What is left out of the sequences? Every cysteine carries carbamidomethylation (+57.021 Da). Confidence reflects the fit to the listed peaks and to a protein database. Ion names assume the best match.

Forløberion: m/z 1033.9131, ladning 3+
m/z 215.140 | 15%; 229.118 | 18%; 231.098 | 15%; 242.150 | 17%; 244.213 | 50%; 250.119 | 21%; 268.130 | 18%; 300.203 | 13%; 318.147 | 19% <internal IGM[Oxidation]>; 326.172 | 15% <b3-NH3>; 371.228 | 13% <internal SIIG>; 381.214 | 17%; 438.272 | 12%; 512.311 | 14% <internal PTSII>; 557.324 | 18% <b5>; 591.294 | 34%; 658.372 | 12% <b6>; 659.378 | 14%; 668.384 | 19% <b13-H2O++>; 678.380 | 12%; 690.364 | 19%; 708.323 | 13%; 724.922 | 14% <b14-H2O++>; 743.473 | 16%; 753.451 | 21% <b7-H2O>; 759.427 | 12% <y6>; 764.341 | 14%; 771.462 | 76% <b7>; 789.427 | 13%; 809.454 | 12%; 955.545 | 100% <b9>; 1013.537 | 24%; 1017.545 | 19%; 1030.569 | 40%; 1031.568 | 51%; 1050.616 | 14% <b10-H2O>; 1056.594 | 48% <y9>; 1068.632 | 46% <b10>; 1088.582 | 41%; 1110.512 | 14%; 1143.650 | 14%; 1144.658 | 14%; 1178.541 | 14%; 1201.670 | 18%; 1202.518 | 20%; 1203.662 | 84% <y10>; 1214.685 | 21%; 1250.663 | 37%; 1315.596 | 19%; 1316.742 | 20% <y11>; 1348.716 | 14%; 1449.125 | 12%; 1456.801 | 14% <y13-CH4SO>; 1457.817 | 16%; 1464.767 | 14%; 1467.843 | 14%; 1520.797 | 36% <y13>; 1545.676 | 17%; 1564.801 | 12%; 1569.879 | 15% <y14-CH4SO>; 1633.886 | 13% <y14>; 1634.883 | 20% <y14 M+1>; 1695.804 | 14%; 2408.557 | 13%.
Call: KVDTITLPSLPTSIIGM[Oxidation]IFTPVEEQLIK
Posterior probability: 0.90
Theoretical neutral mass: 3098.7189 Da
Mass error: -0.5 ppm
Bond coverage: 11 of 27
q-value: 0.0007
Precursor neutral mass: 3098.717 Da
Further peaks fit a co-eluting peptide: SGETEDTFIADLVVGLNCK, 2+, precursor 1034.50. Ions: 591.294 = y5, 690.364 = y6, 789.427 = y7, 1017.545 = y9, 1088.582 = y10, 1564.801 = y14

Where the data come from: Origin (species): Entamoeba histolytica HM-1:IMSS. Sample conditions: strain: HM-1:IMSS; material: trophozoites; genotype: empty vector (pEhEx-HA mock); treatment: DSP crosslinking; medium: BIS medium; extract: anti-HA co-immunoprecipitation eluate. Protein cleavage by trypsin. Source instrument: Orbitrap Fusion Lumos.